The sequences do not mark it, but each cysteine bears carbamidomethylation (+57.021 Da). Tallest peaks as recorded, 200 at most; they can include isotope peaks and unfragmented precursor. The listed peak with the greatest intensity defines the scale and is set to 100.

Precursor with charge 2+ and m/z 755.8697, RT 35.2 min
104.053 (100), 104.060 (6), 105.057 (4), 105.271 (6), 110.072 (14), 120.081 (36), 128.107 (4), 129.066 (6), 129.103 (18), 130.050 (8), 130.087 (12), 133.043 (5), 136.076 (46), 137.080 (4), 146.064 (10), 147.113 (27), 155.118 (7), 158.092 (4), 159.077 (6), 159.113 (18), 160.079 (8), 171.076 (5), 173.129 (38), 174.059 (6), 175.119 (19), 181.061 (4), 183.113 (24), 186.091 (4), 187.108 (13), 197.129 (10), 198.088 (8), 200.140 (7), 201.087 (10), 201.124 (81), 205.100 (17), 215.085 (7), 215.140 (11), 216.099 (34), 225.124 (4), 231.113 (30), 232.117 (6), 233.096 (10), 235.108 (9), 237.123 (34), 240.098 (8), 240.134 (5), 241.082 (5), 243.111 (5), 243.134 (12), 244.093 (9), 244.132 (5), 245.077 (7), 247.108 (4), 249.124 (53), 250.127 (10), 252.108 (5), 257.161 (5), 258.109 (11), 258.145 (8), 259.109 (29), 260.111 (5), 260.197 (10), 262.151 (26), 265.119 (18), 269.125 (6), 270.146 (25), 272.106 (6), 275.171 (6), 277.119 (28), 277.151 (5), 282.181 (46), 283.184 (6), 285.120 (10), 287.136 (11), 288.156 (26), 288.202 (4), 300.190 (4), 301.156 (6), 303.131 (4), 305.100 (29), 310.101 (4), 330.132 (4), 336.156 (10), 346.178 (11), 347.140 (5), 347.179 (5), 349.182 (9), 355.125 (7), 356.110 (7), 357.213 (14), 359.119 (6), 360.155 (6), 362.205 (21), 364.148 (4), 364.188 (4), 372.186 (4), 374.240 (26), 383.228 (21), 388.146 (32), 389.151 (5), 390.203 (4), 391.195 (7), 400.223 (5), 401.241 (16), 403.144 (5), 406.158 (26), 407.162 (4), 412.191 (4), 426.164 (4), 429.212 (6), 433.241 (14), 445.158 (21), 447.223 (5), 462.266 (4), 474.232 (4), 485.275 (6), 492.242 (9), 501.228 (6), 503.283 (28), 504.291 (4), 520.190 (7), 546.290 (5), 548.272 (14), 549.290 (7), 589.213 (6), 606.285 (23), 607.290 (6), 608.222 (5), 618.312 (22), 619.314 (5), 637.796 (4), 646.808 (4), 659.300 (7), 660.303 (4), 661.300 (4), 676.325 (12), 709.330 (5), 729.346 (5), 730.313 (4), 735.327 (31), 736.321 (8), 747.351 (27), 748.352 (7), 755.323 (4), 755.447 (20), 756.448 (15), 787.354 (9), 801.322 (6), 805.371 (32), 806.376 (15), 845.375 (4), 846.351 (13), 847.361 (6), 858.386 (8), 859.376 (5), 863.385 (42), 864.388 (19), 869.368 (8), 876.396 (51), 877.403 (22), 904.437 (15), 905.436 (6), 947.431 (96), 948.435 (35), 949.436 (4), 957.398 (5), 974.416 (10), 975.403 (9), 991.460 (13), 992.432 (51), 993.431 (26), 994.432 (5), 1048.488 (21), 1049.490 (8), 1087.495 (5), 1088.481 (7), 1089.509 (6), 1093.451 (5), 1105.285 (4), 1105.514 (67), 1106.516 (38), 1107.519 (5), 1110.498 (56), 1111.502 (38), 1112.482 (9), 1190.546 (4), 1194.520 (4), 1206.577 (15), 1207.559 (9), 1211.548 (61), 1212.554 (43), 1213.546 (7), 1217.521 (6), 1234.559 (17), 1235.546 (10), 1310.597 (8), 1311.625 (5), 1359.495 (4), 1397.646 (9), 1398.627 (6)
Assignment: LSVTYAEEDENLK
Est. probability: 99%
Alternative assignments: n/a
Modified residues: none; Molecular formula: C65H103N15O26; Calculated monoisotopic mass: 1509.7199 Da; Mass error: +3.3 ppm; Bonds covered: 12 of 12; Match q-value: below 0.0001; Order not shown by the fragments: none
Peak assignments: 129.10 = y1-H2O | 130.09 = y1-NH3 | 136.08 = immonium Y | 137.08 = immonium Y iso1 | 147.11 = y1 | 173.13 = a2 | 183.11 = b2-H2O | 201.12 = b2 | 260.20 = y2 | 270.15 = internal-SVT-H2O | 282.18 = b3-H2O | 283.18 = b3-H2O iso1 | 288.16 = internal-SVT | 300.19 = b3 | 330.13 = internal-AEE | 336.16 = internal-TYA | 346.18 = internal-VTY-H2O | 347.18 = internal-VTY-H2O iso1 | 357.21 = y3-NH3 | 359.12 = internal-DEN | 364.19 = internal-VTY | 374.24 = y3 | 383.23 = b4-H2O | 401.24 = b4 | 445.16 = internal-AEED | 485.28 = y4-H2O | 503.28 = y4 | 504.29 = y4 iso1 | 546.29 = b5-H2O | 618.31 = y5 | 619.31 = y5 iso1 | 646.81 = y11-H2O(2+) | 729.35 = y6-H2O | 747.35 = y6 | 748.35 = y6 iso1 | 858.39 = y7-H2O | 859.38 = y7-NH3 | 876.40 = y7 | 877.40 = y7 iso1 | 947.43 = y8 | 948.44 = y8 iso1 | 949.44 = y8 iso2 | 1110.50 = y9 | 1111.50 = y9 iso1 | 1194.52 = y10-NH3 | 1211.55 = y10 | 1212.55 = y10 iso1 | 1397.65 = y12
Probably co-isolated: EFELEQENTESR, charge 2, m/z 755.83; its peaks: 175.12 = y1 | 262.15 = y2 | 277.12 = b2 | 391.20 = y3 | 492.24 = y4 | 606.29 = y5 | 735.33 = y6 | 863.39 = y7 | 992.43 = y8 | 1105.51 = y9 | 1234.56 = y10

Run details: The protease used was trypsin. Fragmentation: HCD.